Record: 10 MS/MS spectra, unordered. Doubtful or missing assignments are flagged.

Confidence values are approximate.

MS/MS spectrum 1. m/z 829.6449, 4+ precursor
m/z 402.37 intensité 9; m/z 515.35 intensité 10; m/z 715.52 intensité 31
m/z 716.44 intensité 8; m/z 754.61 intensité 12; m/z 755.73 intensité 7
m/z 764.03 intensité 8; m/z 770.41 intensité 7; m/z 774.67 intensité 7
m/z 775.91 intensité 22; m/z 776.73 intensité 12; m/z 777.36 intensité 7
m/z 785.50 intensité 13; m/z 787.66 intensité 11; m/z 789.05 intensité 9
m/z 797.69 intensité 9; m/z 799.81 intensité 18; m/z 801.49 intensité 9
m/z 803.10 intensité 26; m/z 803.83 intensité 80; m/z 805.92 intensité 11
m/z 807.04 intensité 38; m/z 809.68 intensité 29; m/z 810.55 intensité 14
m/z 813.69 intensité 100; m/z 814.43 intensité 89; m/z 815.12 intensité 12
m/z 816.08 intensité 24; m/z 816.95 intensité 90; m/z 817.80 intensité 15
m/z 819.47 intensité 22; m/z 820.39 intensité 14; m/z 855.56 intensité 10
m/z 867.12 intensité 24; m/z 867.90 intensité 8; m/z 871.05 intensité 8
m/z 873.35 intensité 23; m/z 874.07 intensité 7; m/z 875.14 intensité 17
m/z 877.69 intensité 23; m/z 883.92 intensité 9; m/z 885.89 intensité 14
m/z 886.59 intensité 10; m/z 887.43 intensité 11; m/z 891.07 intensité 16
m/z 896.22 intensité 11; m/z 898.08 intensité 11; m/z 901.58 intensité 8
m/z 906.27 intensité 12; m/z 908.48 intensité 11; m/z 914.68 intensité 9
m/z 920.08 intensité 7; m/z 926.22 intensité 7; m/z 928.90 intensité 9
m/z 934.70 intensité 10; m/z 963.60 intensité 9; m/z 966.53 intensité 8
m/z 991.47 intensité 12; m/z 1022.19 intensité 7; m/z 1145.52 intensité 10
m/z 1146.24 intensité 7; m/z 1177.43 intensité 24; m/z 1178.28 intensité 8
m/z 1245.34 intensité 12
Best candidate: VGTRC[+57.0215]C[+57.0215]TKPESERM[+15.9949]PC[+71.0371]TEDYLSLILNR
Confidence: unlikely
Not ruled out: none
Assignments: y(3) (402.37), y(4) (515.35), y(6) (715.52), y(6) isotope (716.44), b(19)+++ (775.91), b(23)+++ (934.70), b(8) (963.60), y(8) (991.47), y(19)++ (1177.43)

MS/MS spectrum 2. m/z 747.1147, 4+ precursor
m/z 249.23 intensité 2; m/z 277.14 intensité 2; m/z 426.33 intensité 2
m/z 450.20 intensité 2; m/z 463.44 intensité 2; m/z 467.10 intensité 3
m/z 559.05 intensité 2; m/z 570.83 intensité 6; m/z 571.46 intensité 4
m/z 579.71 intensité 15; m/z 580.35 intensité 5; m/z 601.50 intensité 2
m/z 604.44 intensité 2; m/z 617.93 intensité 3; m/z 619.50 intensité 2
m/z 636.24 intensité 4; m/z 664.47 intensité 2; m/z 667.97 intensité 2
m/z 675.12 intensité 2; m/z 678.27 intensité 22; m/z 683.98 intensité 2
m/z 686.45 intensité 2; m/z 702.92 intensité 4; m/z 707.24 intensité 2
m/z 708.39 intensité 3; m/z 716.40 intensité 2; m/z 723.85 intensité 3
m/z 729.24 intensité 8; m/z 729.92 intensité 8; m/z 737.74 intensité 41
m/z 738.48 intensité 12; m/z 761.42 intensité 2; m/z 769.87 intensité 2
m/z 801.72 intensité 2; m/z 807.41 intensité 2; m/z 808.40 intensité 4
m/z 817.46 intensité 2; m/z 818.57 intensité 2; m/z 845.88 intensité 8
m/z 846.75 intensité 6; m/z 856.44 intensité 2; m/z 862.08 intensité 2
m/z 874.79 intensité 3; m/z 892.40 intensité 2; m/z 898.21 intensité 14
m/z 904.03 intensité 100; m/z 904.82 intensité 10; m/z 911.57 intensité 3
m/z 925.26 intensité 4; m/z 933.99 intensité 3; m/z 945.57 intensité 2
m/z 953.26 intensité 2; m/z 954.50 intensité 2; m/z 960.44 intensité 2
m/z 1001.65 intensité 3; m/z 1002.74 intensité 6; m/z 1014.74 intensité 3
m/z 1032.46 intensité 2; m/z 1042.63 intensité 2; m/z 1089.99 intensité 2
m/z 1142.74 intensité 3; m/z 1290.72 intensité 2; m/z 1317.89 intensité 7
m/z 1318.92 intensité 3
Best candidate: unassigned

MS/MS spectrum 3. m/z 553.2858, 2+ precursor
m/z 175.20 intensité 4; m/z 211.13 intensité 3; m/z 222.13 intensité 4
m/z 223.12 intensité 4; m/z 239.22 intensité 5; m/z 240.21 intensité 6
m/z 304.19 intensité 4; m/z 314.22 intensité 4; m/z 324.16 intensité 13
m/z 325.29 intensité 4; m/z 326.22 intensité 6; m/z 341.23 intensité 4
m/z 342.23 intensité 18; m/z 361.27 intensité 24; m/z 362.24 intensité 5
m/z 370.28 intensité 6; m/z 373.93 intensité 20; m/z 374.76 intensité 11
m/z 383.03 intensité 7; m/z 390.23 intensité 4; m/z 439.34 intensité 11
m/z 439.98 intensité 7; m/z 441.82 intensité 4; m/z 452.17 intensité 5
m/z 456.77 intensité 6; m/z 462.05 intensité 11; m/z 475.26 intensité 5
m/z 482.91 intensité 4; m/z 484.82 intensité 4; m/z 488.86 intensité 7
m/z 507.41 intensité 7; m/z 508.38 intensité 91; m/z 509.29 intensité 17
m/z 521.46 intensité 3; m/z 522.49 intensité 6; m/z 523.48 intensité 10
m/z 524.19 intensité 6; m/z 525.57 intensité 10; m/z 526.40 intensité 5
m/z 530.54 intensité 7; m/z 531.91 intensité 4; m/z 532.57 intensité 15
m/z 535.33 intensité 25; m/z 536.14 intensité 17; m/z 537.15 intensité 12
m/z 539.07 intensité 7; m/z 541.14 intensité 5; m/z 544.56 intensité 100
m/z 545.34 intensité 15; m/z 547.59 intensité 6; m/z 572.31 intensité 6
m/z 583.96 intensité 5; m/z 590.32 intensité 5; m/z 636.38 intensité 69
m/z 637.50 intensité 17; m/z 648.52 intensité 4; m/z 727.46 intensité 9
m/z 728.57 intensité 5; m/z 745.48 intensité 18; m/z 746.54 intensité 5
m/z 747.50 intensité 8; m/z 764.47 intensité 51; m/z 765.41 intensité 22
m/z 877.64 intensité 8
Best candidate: no reliable match

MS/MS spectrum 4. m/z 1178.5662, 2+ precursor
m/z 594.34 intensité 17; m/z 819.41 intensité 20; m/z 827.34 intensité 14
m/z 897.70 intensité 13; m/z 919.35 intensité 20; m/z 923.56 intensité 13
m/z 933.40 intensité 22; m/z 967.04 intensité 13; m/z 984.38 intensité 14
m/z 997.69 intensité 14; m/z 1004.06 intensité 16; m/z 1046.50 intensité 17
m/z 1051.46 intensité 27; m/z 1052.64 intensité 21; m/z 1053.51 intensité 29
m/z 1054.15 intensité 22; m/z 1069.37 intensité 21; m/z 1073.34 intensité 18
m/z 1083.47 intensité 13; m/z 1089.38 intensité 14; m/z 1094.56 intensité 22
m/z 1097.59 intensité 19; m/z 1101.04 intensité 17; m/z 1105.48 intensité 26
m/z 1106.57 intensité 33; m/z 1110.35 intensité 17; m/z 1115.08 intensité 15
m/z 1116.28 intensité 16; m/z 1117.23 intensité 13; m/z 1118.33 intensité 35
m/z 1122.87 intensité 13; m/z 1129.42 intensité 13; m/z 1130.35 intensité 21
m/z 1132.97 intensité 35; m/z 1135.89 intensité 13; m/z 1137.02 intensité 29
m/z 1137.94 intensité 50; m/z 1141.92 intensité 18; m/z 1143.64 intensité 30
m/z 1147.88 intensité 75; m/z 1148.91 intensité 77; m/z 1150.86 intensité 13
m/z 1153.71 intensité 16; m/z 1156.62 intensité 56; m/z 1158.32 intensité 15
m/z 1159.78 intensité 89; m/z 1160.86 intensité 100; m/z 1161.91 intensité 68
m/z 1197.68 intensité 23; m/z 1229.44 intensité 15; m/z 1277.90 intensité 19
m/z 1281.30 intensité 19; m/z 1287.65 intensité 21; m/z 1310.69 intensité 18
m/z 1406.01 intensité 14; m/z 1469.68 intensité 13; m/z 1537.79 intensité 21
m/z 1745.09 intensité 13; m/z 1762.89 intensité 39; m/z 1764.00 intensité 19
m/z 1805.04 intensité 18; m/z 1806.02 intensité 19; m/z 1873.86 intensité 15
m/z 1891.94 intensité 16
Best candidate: HLVDEPQNLIKQNC[+57.0215]DQ[+0.9840]FEK
Confidence: likely
Not ruled out: HLVDEPQNLIKQ[+0.9840]NC[+57.0215]DQFEK (unlikely); HLVDEPQNLIKQN[+0.9840]C[+57.0215]DQFEK (unlikely)
Assignments (best match): b(5) (594.34), b(7) (819.41), y(6) (827.34), b(8) (933.40), y(16)++ (1004.06), b(9) (1046.50), y(8)-H2O (1051.46), y(8)-H2O isotope (1052.64), y(17)++ (1053.51), y(8) (1069.37), y(18)++ (1110.35), b(10) (1159.78), y(9) (1197.68), b(11) (1287.65), y(10) (1310.69), y(12) (1537.79), y(14) (1762.89), y(14) isotope (1764.00), b(15) (1805.04), b(15) isotope (1806.02), y(15)-H2O (1873.86), y(15) (1891.94)

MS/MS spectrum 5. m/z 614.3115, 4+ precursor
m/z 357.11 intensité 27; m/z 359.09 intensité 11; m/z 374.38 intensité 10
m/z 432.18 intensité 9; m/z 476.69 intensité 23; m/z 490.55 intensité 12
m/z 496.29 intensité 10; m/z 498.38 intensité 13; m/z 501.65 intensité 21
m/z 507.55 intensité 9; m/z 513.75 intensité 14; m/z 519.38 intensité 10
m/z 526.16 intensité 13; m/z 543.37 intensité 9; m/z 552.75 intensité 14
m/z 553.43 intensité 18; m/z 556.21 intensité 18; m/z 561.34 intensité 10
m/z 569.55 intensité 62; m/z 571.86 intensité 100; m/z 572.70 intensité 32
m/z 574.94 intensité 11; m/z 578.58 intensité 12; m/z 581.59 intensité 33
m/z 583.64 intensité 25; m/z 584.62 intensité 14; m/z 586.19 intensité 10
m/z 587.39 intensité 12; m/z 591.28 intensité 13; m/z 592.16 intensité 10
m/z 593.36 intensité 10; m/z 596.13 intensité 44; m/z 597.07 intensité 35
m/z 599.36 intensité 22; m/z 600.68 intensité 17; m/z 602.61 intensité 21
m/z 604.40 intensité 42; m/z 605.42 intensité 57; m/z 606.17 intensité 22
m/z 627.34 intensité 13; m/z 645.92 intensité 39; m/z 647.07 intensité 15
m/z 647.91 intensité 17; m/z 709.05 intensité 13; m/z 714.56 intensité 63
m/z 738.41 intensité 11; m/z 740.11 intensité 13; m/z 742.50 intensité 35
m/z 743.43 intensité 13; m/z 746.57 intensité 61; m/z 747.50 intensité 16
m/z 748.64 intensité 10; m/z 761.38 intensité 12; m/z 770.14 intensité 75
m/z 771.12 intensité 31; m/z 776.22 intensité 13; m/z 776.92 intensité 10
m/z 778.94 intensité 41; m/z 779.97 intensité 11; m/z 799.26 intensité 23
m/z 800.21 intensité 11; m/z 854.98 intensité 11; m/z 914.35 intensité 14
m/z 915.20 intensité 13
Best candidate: RLVEEN[+0.9840]GVEHEGELDRYPLAK
Confidence: confident
Not ruled out: none
Monoisotopic mass: 2453.2187 Da
Assignments: b(4) (498.38), y(15)+++ (571.86), y(10)++ (581.59), y(5) (591.28), b(5) (627.34), y(11)++ (645.92), y(12)++ (714.56), b(6) (742.50), b(6) isotope (743.43), b(19)+++ (746.57), b(20)+++ or y(13)-H2O++ (770.14), y(13)++ (778.94), b(7) (799.26), b(7) isotope (800.21), y(16)++ (914.35)

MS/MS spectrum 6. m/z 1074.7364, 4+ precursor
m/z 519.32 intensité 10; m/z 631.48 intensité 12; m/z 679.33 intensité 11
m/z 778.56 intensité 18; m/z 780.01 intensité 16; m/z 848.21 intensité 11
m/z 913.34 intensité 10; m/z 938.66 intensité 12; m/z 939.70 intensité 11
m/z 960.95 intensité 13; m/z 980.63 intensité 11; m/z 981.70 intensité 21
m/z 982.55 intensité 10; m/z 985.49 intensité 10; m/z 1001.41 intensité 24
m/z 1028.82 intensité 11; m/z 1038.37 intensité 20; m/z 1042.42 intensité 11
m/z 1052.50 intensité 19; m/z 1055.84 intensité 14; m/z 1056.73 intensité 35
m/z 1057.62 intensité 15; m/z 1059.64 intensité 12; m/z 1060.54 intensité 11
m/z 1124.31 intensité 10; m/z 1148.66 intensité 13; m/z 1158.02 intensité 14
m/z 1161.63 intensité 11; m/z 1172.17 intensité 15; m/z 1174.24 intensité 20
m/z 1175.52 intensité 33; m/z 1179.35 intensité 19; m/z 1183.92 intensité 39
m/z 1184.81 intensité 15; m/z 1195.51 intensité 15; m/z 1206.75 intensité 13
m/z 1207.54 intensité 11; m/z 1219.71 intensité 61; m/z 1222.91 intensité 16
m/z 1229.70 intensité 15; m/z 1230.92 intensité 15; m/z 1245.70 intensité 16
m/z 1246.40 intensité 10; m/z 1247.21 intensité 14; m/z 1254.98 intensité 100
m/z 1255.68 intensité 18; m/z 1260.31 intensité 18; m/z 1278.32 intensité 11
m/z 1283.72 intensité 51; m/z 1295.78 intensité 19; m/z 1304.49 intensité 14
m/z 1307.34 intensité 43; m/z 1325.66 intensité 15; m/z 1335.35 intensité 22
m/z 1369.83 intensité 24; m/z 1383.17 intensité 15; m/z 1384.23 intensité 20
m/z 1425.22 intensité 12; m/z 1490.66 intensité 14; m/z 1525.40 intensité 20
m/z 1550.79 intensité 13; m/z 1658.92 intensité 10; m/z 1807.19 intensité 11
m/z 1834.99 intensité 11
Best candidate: M[+15.9949]ADAILEGQQGVSNEEVAAEQNIDLDEKEKSEETEATEE via the M+1 peak
Confidence: possible
Not ruled out: M[+15.9949]ADAILEGQQGVSNEEVAAEQN[+0.9840]IDLDEKEKSEETEATEE (unlikely)
Assignments (best match): b(6) (631.48), y(6) (679.33), y(32)+++ (1179.35), y(20)++ (1183.92), b(12) (1229.70), y(22)-H2O++ (1245.70), y(22)++ (1254.98), y(23)++ (1304.49), y(26)++ (1490.66)

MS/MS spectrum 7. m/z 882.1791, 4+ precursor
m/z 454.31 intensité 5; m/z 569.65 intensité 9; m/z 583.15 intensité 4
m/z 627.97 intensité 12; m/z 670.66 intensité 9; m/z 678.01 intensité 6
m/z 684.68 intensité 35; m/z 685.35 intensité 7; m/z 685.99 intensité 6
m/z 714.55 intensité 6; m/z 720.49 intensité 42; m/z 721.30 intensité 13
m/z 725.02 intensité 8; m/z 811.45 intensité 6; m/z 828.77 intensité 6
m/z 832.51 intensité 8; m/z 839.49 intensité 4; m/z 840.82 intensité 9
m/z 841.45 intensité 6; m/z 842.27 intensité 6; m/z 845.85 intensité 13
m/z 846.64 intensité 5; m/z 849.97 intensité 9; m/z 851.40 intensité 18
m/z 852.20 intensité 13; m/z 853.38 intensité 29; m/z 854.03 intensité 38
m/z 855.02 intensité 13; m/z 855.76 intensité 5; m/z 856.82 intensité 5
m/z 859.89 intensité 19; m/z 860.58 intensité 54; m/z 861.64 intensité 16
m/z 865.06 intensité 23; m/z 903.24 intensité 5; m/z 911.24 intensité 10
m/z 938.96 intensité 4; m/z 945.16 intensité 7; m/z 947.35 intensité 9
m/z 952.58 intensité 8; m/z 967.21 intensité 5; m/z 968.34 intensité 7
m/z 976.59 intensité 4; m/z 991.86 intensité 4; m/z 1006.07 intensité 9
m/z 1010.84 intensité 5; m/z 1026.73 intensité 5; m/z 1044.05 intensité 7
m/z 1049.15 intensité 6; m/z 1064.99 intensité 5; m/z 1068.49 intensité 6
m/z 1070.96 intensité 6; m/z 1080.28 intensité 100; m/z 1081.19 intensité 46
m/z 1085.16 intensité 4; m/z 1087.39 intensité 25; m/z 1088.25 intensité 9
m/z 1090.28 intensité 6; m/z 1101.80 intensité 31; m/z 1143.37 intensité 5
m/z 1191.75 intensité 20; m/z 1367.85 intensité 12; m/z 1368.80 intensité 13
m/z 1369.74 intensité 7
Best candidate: no reliable match

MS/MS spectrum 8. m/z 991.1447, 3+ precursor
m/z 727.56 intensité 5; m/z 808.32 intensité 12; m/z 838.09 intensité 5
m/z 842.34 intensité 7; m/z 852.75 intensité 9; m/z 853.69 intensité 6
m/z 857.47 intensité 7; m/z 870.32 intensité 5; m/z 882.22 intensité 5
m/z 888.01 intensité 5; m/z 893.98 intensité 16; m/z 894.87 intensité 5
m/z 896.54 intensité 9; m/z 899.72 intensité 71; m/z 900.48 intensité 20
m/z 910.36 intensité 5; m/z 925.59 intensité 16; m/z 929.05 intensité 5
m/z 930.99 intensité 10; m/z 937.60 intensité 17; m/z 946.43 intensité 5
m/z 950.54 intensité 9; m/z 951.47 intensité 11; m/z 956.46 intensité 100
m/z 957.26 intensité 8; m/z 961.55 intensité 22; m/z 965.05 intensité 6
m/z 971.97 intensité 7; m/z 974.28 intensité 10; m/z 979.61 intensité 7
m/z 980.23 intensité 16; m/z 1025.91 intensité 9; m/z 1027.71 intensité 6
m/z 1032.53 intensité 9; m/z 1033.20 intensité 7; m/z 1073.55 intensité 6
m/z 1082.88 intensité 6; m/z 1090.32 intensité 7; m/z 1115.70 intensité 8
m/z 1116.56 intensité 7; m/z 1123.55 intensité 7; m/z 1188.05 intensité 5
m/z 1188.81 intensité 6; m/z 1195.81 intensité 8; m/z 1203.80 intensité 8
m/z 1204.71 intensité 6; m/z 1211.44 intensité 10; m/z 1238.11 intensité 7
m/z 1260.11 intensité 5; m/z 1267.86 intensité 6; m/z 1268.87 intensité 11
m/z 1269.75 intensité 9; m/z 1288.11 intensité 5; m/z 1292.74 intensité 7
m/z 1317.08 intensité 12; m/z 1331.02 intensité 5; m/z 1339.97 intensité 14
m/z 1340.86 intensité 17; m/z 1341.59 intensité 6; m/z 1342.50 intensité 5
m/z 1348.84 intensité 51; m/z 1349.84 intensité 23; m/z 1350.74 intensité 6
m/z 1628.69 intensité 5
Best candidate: YIC[+71.0371]DNQDTISSKLKEC[+57.0215]C[+57.0215]DKPLLEK
Confidence: unlikely
Not ruled out: none
Assignments: y(6) (727.56), b(6) (808.32), b(15)-H2O++ (896.54), b(22)+++ (899.72), y(20)++ (1203.80), b(22)++ (1348.84)

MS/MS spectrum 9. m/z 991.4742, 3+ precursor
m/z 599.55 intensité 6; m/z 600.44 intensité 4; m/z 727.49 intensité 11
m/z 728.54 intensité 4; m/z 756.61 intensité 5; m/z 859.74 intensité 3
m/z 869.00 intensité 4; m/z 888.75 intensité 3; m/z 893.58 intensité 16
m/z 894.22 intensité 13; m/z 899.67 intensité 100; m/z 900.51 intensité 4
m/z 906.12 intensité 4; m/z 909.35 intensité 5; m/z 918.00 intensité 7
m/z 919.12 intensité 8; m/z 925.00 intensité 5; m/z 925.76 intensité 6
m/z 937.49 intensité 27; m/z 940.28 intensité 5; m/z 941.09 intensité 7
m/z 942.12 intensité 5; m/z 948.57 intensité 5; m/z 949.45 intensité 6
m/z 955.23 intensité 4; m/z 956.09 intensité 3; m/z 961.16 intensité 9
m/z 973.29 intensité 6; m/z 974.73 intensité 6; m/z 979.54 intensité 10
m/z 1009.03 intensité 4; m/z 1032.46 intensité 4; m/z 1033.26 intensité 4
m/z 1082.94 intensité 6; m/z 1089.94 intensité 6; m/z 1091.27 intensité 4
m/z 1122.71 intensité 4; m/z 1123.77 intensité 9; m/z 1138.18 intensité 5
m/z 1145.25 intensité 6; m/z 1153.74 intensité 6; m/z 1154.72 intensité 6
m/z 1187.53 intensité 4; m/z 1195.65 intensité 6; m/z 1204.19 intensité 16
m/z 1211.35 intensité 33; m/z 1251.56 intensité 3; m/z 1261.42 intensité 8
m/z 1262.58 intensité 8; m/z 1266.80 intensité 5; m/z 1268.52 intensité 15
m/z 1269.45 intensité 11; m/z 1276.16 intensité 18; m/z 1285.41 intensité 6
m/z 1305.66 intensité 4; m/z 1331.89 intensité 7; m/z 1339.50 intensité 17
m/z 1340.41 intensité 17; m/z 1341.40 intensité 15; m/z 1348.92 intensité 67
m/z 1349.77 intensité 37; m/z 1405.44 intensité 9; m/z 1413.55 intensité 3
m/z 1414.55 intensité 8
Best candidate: YIC[+57.0215]EN[+0.9840]QDSISSKLKEC[+57.0215]C[+57.0215]EKPLLEK
Confidence: possible
Not ruled out: YIC[+57.0215]ENQ[+0.9840]DSISSKLKEC[+57.0215]C[+57.0215]EKPLLEK (unlikely)
Assignments (best match): y(6) (727.49), y(6) isotope (728.54), y(15)++ (925.00), b(18)++ (1123.77), b(19)++ (1187.53), y(20)++ (1204.19), b(10) (1211.35), y(21)++ (1268.52), y(10) (1305.66), y(22)++ (1348.92), y(23)++ (1405.44)

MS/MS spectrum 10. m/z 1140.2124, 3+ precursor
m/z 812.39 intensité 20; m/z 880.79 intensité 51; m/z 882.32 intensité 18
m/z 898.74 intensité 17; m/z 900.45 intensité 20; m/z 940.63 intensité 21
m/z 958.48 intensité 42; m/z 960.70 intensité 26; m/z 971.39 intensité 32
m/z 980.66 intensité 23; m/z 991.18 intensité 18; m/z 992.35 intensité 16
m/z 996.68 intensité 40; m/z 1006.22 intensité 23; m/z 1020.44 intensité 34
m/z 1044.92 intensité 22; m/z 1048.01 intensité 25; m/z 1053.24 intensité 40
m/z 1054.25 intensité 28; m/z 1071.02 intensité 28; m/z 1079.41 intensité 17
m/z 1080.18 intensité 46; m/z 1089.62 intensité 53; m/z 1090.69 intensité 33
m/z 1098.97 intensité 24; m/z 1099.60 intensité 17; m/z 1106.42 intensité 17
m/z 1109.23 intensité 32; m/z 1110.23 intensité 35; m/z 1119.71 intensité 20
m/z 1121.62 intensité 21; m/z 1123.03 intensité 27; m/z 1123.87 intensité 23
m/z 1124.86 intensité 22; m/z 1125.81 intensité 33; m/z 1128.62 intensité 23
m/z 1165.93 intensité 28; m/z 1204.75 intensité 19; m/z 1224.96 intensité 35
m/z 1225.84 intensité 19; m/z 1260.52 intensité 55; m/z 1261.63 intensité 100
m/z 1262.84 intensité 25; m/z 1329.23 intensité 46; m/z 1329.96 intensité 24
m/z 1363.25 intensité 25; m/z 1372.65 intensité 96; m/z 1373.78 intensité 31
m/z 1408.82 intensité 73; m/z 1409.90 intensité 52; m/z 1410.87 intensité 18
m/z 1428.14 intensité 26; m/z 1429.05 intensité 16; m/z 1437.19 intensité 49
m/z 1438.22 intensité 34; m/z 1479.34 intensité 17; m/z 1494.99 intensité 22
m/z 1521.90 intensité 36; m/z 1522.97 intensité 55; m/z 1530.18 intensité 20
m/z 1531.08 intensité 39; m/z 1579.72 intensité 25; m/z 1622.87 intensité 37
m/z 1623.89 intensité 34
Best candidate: TC[+57.0215]VADESHAGC[+57.0215]E[+14.0157]KSLHTLFGDE[+14.0157]LC[+57.0215]KVASLR
Confidence: possible
Not ruled out: TC[+57.0215]VADESHAGC[+57.0215]E[+14.0157]KSLHTLFGDELC[+57.0215]K[+14.0157]VASLR (unlikely); TC[+57.0215]VADESHAGC[+57.0215]EK[+14.0157]SLHTLFGDE[+14.0157]LC[+57.0215]KVASLR (unlikely)
Assignments (best match): y(15)++ (880.79), b(8)-H2O (882.32), b(8) (900.45), b(17)-H2O++ (940.63), y(25)+++ (958.48), b(9) (971.39), y(17)++ (980.66), y(26)+++ (996.68), b(18)++ (1006.22), y(27)+++ (1020.44), y(18)++ or b(28)+++ (1044.92), y(28)+++ (1053.24), b(19)++ (1079.41), y(9) (1089.62), y(9) isotope (1090.69), b(20)-H2O++ (1098.97), y(10) (1204.75), y(21)++ (1224.96), y(22)++ (1260.52), y(11) (1261.63), y(24)++ (1372.65), y(12) (1408.82), y(12) isotope (1409.90), y(25)++ (1437.19), y(13) (1521.90), b(27)++ (1522.97), y(14) (1622.87), y(14) isotope (1623.89)

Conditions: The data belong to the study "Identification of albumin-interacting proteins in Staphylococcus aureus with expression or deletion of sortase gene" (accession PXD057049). Organism: Staphylococcus aureus. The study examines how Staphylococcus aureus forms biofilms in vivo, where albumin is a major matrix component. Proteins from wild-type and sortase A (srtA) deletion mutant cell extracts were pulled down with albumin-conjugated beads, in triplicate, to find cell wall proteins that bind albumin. Conditions of this sample: genotype: srtA deletion; treatment: albumin bait; extract: albumin pull-down. Protease used: trypsin. The mass spectrometer used was LTQ Orbitrap Elite, with CID as the fragmentation method. Fragment masses are of low resolution, good to about 0.5 m/z.